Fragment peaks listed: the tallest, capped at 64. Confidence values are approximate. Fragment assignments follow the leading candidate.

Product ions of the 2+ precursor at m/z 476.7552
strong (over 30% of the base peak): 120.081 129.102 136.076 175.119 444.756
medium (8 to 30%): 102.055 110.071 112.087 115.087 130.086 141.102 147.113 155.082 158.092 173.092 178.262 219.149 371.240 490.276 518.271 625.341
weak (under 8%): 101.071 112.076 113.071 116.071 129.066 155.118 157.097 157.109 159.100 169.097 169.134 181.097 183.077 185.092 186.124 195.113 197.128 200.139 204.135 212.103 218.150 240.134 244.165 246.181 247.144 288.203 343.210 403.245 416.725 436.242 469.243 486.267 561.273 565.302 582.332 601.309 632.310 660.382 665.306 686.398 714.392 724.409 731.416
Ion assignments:
m/z 112.087: immonium R-NH3
m/z 120.081: immonium F
m/z 157.109: y1-H2O
m/z 158.092: y1-NH3
m/z 175.119: y1
m/z 219.149: a2
m/z 247.144: b2
m/z 288.203: y2
m/z 371.240: y3-CH4SO
m/z 403.245: b3
m/z 444.756: precursor-CH4SO++
m/z 486.267: y4-CH4SO
m/z 490.276: a4
m/z 518.271: b4
m/z 601.309: b5-CH4SO
m/z 665.306: b5
m/z 714.392: b6-CH4SO
Interpretation: FVRDM[+15.9949]IR
Probability correct: 99%
Mods: oxidation on M5
Formula: C41H69N13O11S
Calculated monoisotopic mass: 951.4960 Da
Bonds covered: 5 of 6
Protein: Large ribosomal subunit protein eL36 (RPL36, Q9Y3U8)
Protein positions: 39-45
Species: Homo sapiens
Stretches of unproven order: F1-V2

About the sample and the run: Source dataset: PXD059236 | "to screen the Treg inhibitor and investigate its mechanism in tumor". The sample is from Homo sapiens. Experimental condition: strain: HEK293T expressing RUNX1-Clu-Myc; genotype: overexpression of RUNX1-Clu-Myc; treatment: MG132 then Lanatoside C; dose: MG132 5 µM; time: MG132 1 h, then Lanatoside C 6 h. enzyme=trypsin. Acquisition details: instrument Orbitrap Fusion Lumos, fragmentation HCD.